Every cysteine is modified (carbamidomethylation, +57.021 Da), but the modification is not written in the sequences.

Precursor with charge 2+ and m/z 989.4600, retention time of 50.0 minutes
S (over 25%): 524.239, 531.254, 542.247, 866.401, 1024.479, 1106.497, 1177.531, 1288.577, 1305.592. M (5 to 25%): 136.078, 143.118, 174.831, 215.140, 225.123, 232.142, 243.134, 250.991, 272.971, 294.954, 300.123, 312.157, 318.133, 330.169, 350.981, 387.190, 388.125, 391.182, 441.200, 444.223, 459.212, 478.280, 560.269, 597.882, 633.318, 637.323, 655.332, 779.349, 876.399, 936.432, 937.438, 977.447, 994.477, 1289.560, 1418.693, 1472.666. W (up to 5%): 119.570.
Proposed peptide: ELTDTLQAETDQLEDEK, probability 99%
Formula: C81H132N20O37 | Monoisotopic mass: 1976.9062 Da | Mass error: -0.4 ppm | Bonds covered: 10 of 16 | Protein: Protein c-Fos (FOS, P01100) | Species: Homo sapiens | Precursor neutral mass: 1976.905 Da
Fragment ions:
215.140: a2
225.123: b2-H2O
243.134: b2
300.123: int. TDT-H2O
312.157: int. LTD-H2O
318.133: int. TDT
330.169: int. LTD
391.182: y3
441.200: b4-H2O
459.212: b4
542.247: b5-H2O
560.269: b5
633.318: y5
655.332: b6-H2O
876.399: y7
977.447: y8
1106.497: y9
1177.531: y10
1288.577: y11-NH3
1305.592: y11
1418.693: y12

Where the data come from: Biological source: Homo sapiens. Protease for the digest: trypsin. Fragmentation by HCD.